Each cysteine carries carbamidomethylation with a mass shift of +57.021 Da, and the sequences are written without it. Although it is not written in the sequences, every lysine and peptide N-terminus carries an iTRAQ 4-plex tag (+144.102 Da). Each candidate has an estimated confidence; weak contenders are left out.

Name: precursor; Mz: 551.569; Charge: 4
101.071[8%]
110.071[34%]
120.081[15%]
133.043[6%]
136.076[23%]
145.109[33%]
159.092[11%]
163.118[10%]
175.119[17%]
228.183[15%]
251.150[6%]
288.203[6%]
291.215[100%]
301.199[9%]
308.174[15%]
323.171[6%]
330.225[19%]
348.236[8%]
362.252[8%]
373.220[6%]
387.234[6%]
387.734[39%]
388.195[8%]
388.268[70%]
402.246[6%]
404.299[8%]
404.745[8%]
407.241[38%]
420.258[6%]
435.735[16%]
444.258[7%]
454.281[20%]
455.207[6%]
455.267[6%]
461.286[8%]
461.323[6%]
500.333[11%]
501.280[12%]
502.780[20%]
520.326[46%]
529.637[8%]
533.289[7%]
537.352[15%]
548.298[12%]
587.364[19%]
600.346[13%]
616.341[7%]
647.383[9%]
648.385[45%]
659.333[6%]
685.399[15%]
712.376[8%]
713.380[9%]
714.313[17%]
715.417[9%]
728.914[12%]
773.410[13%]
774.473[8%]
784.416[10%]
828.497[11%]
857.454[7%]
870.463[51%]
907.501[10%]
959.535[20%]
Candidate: YVLQVSGLGKPPQCPK (confidence 99%)
Chemical formula: C92[13C]9H167N24[15N]3O25S
Monoisotopic mass: 2202.2560 Da
Explained intensity: 55%
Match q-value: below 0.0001
Protein match: CRS4C-6 (AY761185, Q5ERI8)
Location: 52-67
Organism: Mus musculus
Measured neutral mass: 2202.247 Da
What each peak is:
| m/z | ion |
|---|---|
| 291.215 | y1 |
| 388.268 | y2 |
| 548.298 | y3 |
| 773.410 | y5 |
| 870.463 | y6 |
| 435.735 | y6 2+ |
| 600.346 | y8 2+ |
| 685.399 | y10 2+ |
| 728.914 | y11 2+ |
| 308.174 | b1 |
| 407.241 | b2 |
| 520.326 | b3 |
| 648.385 | b4 |
| 828.497 | b13 2+ |
| 659.333 | y4-NH3 |
| 323.171 | internal PPQ |
| 330.225 | internal GK |
| 500.333 | internal GLGK |
| 101.071 | imm(Q) |
| 133.043 | imm(C(cam)) |
| 136.076 | imm(Y) |
| 145.109 | intact tag |

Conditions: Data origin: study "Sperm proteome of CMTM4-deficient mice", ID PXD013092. The material is from Mus musculus. Conditions of this sample: material: sperm; itraq mix: Cmtm4 knockout and wild type. Peptides were generated by digestion with trypsin. The instrument used was Q Exactive.